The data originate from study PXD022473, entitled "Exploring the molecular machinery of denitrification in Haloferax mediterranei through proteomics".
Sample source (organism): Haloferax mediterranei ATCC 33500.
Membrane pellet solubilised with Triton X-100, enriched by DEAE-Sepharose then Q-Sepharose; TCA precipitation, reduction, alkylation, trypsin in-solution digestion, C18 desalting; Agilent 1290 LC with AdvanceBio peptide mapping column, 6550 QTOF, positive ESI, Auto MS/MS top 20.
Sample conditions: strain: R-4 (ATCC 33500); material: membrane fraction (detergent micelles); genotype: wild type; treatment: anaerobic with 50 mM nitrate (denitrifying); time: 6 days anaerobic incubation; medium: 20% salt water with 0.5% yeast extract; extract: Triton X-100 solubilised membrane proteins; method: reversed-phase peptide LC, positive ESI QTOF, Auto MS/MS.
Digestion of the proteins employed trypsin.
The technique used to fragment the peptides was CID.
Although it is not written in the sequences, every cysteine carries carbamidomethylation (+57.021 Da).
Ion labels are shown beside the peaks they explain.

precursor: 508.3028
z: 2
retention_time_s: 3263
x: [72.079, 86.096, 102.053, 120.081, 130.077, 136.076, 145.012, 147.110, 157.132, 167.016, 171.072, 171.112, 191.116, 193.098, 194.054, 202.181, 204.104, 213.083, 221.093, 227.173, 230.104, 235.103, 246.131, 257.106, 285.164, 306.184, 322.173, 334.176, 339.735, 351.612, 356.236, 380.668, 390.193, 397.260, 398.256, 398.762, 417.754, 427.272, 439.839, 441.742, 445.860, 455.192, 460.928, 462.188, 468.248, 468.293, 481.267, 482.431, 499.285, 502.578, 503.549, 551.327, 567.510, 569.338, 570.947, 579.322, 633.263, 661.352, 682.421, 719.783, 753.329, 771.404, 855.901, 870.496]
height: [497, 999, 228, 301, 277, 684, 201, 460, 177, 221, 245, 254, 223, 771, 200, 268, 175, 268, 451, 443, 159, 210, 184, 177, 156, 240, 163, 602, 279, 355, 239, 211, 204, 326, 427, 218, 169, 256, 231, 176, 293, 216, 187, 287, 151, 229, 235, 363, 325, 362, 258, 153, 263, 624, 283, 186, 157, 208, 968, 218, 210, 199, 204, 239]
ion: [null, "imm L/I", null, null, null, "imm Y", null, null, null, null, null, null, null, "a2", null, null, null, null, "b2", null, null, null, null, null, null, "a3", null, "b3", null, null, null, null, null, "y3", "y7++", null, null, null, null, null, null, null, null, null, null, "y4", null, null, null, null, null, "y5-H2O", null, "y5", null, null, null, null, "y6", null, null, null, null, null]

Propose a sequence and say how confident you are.
YGILTAIHK (prob. 98%)

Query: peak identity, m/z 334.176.
m/z: 334.176 | Ion: b3 | Description: the first 3 residues (YGI), charge 1+

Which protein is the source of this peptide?
A-type ATP synthase subunit A (atpA, I3R1D1), residues 523 to 531.

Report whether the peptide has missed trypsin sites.
None.

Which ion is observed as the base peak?
What appears at m/z 86.096 is imm L/I, namely the immonium ion of leucine or isoleucine.